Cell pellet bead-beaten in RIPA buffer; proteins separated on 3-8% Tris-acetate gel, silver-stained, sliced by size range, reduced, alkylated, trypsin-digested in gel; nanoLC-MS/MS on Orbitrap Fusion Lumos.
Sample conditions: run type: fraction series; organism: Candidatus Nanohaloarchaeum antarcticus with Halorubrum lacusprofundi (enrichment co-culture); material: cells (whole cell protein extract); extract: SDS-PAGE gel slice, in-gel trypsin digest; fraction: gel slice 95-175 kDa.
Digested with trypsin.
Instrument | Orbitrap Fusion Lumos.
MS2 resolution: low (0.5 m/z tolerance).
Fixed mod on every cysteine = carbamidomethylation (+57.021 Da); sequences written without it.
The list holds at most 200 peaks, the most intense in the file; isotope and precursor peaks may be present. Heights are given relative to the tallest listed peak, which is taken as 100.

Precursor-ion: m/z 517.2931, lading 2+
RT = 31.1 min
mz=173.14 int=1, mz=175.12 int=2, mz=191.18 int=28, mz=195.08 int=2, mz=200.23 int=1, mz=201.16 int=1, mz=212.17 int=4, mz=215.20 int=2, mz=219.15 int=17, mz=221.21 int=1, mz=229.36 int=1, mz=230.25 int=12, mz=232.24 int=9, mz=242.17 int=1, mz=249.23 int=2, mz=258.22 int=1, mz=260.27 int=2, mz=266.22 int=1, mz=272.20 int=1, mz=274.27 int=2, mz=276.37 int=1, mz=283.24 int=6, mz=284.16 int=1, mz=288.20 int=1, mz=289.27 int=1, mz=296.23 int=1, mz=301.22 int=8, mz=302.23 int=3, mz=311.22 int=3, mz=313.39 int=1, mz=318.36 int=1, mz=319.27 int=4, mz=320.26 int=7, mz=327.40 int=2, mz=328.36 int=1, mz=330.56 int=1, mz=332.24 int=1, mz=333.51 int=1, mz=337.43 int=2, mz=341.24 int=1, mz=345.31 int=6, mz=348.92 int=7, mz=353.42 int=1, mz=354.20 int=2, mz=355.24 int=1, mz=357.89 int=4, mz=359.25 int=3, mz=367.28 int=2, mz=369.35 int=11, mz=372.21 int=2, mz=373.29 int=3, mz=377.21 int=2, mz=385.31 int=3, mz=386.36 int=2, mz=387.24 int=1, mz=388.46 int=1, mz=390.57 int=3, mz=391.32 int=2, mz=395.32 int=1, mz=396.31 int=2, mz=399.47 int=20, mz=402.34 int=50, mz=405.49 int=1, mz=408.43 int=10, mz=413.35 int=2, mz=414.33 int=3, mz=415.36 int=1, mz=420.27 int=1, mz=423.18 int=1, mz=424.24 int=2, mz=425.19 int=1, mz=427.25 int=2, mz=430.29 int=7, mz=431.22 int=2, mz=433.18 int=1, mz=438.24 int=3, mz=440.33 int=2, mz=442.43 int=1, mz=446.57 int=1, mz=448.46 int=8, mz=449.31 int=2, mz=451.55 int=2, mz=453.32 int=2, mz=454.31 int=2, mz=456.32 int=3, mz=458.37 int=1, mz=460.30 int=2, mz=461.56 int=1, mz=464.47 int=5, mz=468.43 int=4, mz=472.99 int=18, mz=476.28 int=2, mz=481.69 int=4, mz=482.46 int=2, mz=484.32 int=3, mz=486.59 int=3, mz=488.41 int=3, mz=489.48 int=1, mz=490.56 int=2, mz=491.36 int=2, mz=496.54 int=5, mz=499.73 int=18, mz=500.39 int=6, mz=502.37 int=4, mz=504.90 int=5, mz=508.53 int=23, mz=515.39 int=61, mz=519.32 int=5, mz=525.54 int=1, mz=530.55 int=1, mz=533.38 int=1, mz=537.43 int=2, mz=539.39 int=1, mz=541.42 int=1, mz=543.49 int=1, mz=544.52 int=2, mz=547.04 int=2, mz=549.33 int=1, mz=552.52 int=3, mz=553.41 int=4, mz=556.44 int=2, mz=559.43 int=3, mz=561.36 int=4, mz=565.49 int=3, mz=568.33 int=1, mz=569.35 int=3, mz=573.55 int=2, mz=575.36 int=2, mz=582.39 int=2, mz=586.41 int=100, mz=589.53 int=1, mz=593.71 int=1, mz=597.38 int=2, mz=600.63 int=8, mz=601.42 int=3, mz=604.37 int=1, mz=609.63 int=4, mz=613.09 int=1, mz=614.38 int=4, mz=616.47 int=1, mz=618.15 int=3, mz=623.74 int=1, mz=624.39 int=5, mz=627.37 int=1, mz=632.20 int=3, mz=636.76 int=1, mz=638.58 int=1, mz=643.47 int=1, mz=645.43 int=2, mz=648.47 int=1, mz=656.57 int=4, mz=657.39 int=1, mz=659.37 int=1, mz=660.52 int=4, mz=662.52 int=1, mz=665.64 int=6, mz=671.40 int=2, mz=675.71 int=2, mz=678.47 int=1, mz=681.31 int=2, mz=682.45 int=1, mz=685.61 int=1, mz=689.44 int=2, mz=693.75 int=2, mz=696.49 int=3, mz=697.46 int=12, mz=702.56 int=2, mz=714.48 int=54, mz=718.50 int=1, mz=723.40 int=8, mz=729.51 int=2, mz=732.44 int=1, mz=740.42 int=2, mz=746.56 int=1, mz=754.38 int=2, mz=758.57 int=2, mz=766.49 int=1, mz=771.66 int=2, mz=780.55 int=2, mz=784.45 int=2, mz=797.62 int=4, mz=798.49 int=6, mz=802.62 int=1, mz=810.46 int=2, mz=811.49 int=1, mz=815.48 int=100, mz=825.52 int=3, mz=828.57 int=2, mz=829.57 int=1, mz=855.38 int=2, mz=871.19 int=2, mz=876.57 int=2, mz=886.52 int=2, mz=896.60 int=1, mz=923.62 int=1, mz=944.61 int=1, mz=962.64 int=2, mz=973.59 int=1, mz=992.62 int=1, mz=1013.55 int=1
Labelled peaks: 175.12 y1, 232.24 y2, 345.31 y3, 402.34 y4, 586.41 y6, 714.48 y7, 815.48 y8, 408.43 y8^2, 962.64 y9, 219.15 b2, 320.26 b3, 519.32 b5, 385.31 y4-NH3, 697.46 y7-NH3, 798.49 y8-NH3, 399.47 y8-H2O^2, 472.99 y9-H2O^2, 430.29 b4-H2O, 502.37 b5-NH3, 614.38 b6-H2O, 191.18 a2, 508.53 parent-H2O^2
Suggested sequence: AFTQALGIGR
ID confidence: 99%
Elemental formula: C46H76N14O13
Monoisotopic mass: 1032.5716 Da
Intensity explained: 51%
Bonds covered: 9 of 9
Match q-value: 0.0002
Neutral mass: 1032.572 Da
Order not shown by the fragments: none